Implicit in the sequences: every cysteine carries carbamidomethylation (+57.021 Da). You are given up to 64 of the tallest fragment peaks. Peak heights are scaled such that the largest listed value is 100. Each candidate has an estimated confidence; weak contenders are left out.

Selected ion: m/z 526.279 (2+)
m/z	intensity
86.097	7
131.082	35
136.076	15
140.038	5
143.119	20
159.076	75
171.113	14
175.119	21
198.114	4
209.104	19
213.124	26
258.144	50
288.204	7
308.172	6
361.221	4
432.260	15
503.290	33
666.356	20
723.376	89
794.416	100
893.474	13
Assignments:
131.082,a2+
136.076,immonium Y
143.119,internal AV-CO
159.076,b2+
171.113,internal AV
175.119,y1+
258.144,b3+
361.221,y3+
432.260,y4+
503.290,y5+
666.356,y6+
723.376,y7+
794.416,y8+
893.474,y9+
Best hit: SAVAGYAASVR [99%]
Chemical formula: C45H74N14O15
Calculated mass: 1050.5458 Da
Intensity explained: 87%
Bond coverage: 8 of 10
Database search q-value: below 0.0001

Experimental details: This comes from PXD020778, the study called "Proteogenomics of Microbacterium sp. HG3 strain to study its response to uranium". The sample material stems from Microbacterium sp. Conditions of this sample: strain: HG3. Proteolysis: trypsin. Run on Q Exactive HF.